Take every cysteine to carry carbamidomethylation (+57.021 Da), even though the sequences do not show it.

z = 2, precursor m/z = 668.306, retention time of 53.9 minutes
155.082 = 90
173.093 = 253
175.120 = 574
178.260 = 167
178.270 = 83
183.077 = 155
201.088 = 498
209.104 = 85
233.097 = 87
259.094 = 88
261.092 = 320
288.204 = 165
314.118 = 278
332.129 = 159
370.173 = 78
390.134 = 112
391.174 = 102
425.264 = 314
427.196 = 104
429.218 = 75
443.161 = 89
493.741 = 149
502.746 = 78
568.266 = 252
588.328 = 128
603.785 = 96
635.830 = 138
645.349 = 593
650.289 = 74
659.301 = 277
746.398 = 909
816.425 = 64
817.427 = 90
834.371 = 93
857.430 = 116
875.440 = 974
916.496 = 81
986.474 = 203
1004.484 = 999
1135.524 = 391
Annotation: y1 +R at 175.120 | y2 +L at 288.204 | y3 +H at 425.264 | y4 +Y at 588.328 | y5 +G at 645.349 | y6 +T at 746.398 | y7 +E at 875.440 | y8 +E at 1004.484 | y8^2+ at 502.746 | y9 +M at 1135.524 | y9^2+ at 568.266 | y10^2+ +A at 603.785 | b2 +EA at 201.088 | b3 +M at 332.129 | y7-18 at 857.430 | y7-18^2+ at 429.218 | y8-18 at 986.474 | y8-18^2+ at 493.741 | b2-18 at 183.077 | b3-18 at 314.118 | b4-18 at 443.161 | a2 at 173.093 | prec-18^2+ at 659.301 | internal ME-28 at 233.097 | internal EE at 259.094 | internal ME at 261.092 | internal MEE at 390.134
Proposed sequence: EAMEETGYHLR
Chance of being right: 99%
Alternative assignments: nothing close
Modifications: none | Molecular formula: C56H86N16O20S | Calculated mass: 1334.5925 Da | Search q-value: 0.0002 | Protein: GDP-mannose pyrophosphatase (RHE_CH01485, Q2KA48) | Species: Rhizobium etli | Precursor neutral mass: 1334.597 Da | Stretches of unproven order: none

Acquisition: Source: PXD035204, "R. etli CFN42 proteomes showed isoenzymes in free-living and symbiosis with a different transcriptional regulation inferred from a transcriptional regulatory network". Material from Rhizobium etli CFN 42 was analysed. Sample conditions: strain: CFN42; material: bacteroids from root nodules; setting: symbiosis with Phaseolus vulgaris; time: 18 days post-inoculation. The enzyme used for digestion was trypsin. Precursors were fragmented using HCD; instrument: LTQ.